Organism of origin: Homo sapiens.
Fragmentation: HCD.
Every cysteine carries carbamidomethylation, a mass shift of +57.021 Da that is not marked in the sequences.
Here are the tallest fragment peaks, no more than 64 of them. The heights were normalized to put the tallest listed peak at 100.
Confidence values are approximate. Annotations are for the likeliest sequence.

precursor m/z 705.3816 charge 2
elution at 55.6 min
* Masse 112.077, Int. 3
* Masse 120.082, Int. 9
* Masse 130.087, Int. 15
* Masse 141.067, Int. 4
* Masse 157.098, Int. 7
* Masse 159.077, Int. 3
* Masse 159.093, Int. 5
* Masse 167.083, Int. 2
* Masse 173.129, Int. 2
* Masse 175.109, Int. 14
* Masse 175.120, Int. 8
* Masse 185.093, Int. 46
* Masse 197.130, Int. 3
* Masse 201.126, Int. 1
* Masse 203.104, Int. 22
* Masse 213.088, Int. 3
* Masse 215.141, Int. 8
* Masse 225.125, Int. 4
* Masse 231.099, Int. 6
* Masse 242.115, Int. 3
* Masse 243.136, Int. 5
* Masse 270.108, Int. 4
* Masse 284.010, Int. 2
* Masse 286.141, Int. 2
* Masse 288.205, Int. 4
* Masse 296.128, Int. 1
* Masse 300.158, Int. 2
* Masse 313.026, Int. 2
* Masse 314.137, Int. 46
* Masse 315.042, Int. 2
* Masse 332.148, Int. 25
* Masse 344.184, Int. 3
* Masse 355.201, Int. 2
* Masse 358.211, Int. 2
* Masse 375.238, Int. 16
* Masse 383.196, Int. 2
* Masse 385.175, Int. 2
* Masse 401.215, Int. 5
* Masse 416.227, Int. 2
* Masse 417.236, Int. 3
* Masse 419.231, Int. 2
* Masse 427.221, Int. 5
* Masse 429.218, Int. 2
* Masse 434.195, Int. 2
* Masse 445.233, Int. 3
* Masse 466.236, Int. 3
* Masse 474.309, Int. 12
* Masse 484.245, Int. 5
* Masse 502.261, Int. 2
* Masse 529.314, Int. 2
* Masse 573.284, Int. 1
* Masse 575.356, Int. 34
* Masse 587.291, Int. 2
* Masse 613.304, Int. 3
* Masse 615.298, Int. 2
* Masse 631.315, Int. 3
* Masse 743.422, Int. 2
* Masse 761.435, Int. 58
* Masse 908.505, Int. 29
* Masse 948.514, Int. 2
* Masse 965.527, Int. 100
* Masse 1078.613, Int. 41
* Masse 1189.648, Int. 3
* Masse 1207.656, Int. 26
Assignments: 175.120 [y1 +R] | 288.205 [y2 +L] | 375.238 [y3 +S] | 474.309 [y4 +V] | 575.356 [y5 +T] | 761.435 [y6 +W] | 908.505 [y7 +F] | 965.527 [y8 +G] | 1078.613 [y9 +L] | 1207.656 [y10 +E] | 203.104 [b2 +TT] | 332.148 [b3 +E] | 445.233 [b4 +L] | 358.211 [y3-NH3] | 743.422 [y6-H2O] | 1189.648 [y10-H2O] | 185.093 [b2-H2O] | 314.137 [b3-H2O] | 427.221 [b4-H2O] | 484.245 [b5-H2O] | 631.315 [b6-H2O] | 175.109 [a2] | 417.236 [a4] | 173.129 [int. TV-CO] | 201.126 [int. TV] | 213.088 [int. TE-H2O] | 215.141 [int. EL-CO] | 225.125 [int. EL-H2O] | 231.099 [int. TE] | 243.136 [int. EL] | 300.158 [int. ELG] | 344.184 [int. TEL] | 120.082 [imm F] | 159.093 [imm W]
Candidates:
1. TTELGFWTVSLR [99%]
Calculated mass: 1408.7351 Da | Mass error: +9.6 ppm | Share of listed intensity explained: 86% | Bonds covered: 10 of 11